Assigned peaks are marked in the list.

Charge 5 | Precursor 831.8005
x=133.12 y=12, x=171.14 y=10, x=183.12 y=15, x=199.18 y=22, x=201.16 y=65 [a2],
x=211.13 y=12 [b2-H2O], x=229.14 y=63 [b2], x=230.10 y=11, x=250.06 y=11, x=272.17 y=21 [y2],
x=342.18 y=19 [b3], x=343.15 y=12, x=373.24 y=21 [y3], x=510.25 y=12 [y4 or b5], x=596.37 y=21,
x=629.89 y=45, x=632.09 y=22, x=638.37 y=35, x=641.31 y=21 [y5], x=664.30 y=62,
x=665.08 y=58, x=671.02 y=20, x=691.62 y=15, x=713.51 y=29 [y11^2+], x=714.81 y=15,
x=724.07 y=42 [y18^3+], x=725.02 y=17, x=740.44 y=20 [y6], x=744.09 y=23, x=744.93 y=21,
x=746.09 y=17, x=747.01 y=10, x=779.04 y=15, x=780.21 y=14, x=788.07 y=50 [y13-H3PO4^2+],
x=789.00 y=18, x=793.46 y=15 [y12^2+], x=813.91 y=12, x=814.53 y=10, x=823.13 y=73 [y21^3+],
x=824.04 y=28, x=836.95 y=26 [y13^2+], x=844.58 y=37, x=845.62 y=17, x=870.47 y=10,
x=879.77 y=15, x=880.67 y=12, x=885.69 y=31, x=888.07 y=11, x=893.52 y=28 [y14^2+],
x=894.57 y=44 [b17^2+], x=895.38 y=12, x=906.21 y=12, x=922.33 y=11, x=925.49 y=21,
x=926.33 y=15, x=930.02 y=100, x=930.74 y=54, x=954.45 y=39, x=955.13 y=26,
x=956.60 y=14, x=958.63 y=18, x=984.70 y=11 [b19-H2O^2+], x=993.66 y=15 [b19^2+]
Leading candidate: EVLPASPRPDQSRPTGVPTPTSVLSC[Carbamidomethyl]PS[Phospho]YEEVMHTPR (more likely than not); else EVLPASPRPDQSRPTGVPTPTSVLSC[Carbamidomethyl]PSY[Phospho]EEVMHTPR (less likely)
Positional isomers that this scan does not fully resolve.
Neutral mass: 4153.966 Da

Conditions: The digesting enzyme was trypsin. For these spectra the fragmentation method was HCD. Fragment m/z values are accurate only to about 0.5.